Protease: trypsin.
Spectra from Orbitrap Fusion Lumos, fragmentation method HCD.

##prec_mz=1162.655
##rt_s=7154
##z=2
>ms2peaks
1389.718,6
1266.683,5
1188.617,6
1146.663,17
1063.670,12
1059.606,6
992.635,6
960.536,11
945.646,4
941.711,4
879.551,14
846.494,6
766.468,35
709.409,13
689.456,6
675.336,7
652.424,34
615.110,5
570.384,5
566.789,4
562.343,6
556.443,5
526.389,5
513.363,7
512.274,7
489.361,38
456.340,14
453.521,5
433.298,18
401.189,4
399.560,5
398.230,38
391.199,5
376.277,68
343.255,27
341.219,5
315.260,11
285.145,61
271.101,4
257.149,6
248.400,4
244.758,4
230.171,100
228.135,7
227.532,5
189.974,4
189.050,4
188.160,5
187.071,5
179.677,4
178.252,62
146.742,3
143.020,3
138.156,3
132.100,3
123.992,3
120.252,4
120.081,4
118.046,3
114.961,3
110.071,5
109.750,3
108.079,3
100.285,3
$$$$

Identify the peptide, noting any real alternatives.
[TMT6plex]-IIGGFENVTGGDILFEGK[TMT6plex], 99%

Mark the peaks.
120.081 imm. F, 228.135 internal IGG, 230.171 tag ion, 315.260 a1, 343.255 b1, 376.277 y1, 433.298 y2, 456.340 b2, 513.363 b3, 562.343 y3, 570.384 b4, 709.409 y4, 846.494 b6, 960.536 b7, 1059.606 b8, 1389.718 b12

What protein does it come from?
Spermidine/putrescine import ATP-binding protein PotA (potA, Q24XJ2), residues 50 to 67.

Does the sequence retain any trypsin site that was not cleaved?
No missed cleavages.

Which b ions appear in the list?
b1, b2, b3, b4, b6, b7, b8 and b12.

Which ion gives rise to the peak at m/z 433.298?
The peak at m/z 433.298 is assigned to y2, which represents the last 2 residues (GK), charge 1+.